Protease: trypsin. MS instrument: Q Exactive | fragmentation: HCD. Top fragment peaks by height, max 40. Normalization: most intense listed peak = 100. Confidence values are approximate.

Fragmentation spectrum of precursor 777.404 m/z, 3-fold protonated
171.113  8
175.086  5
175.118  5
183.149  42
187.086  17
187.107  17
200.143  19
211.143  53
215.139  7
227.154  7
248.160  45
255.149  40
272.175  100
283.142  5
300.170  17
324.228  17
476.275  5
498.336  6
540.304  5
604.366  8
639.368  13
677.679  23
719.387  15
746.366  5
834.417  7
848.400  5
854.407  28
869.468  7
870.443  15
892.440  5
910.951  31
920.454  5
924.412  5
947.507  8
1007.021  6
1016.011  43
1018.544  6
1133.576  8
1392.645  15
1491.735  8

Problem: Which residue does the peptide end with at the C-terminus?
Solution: Lysine [K].

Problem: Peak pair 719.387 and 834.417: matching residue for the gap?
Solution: The gap comes to 115.030. The residue that fits is aspartate (D), residue mass 115.027.

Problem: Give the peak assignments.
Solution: {"248.160": "y2 +TK", "476.275": "y4 +LD", "604.366": "y5 +K", "719.387": "y6 +D", "834.417": "y7 +D", "947.507": "y8 +I", "1018.544": "y9 +A", "1133.576": "y10 +D", "1392.645": "y12 +MQ", "1491.735": "y13 +V", "746.366": "y13^2", "854.407": "y15^2 +TD", "910.951": "y16^2 +I", "1016.011": "y18^2 +PL", "677.679": "y18^3", "300.170": "b2 +WI", "1007.021": "y18-H2O^2", "272.175": "a2", "183.149": "internal IP-CO", "211.143": "internal IP", "215.139": "internal IT", "324.228": "internal IPL", "540.304": "internal PLITD", "639.368": "internal PLITDV"}

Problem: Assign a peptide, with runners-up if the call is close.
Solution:
- WIPLITDVMQDAIDDKLDTK - confident, 99%